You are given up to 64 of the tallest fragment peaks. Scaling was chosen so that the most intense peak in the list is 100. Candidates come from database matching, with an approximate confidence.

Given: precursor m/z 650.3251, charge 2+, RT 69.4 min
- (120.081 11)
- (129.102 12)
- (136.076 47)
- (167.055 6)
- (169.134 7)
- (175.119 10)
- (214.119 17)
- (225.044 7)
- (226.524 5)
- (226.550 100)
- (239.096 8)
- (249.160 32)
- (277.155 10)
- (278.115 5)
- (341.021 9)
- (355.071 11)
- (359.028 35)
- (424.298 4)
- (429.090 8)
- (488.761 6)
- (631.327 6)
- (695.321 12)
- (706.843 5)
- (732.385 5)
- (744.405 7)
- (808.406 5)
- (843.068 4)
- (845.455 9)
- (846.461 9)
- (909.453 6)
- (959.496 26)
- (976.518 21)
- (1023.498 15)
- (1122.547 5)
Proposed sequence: IYNTLMELM(ox)R
Estimated confidence: about even
Runners-up: IYNTLM(ox)ELMR, about even
The peaks do not settle the modification site.
Observed mass: 1298.636 Da
Ions assigned (best match): 136.076 immonium Y | 175.119 y1 | 249.160 a2 | 277.155 b2 | 631.327 y5-CH4SO | 695.321 y5 | 744.405 y6-CH4SO | 808.406 y6 | 845.455 y7-CH4SO | 846.461 y7-CH4SO iso1 | 909.453 y7 | 959.496 y8-CH4SO | 1023.498 y8

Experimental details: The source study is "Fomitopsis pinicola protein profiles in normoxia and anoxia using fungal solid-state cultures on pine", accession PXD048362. Sample source (organism): Fomitopsis pinicola. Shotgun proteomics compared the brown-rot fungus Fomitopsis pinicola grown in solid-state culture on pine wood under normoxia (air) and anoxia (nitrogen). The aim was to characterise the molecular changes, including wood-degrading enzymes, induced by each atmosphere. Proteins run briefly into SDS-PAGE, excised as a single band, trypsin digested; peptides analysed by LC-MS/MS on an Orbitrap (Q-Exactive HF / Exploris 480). The enzyme used for digestion was trypsin. Source instrument: Orbitrap Exploris 480.